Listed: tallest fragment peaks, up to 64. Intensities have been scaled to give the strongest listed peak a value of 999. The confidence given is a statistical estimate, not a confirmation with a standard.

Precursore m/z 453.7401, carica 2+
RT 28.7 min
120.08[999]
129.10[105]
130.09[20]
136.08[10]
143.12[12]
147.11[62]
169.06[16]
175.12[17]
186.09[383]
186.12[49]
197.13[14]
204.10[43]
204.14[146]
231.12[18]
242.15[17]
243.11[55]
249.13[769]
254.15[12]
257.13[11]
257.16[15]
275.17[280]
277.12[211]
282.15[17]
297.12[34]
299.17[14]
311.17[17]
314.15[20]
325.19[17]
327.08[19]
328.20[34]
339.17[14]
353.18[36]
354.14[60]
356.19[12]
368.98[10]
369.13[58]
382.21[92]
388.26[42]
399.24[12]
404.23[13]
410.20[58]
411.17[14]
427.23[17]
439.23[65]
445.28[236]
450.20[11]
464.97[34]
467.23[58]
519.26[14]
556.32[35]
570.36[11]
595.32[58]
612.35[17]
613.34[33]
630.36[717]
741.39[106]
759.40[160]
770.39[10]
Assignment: FEGQGLAGK
Assignment confidence: very strong
Modifications: none | Formula: C40H63N11O13 | Monoisotopic mass: 905.4607 Da | Protein match: Protein unc-45 homolog A (UNC45A, Q9H3U1) | Residues: 403-411 | Stretches of unproven order: G3-Q4
Ions assigned:
ion	m/z
y1	147.11
y2	204.14
y3	275.17
y4	388.26
y5	445.28
y7	630.36
y8	759.40
b2	277.12
y1-H2O	129.10
y1-NH3	130.09
y2-H2O	186.12
y3-H2O	257.16
y6-NH3	556.32
y8-H2O	741.39
a2	249.13
int(GLA)	242.15
int(GQG)	243.11
int(QGL)	299.17
int(GQGL)	356.19
immonium F	120.08

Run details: The sample was sourced from Homo sapiens. Fragmentation type: HCD.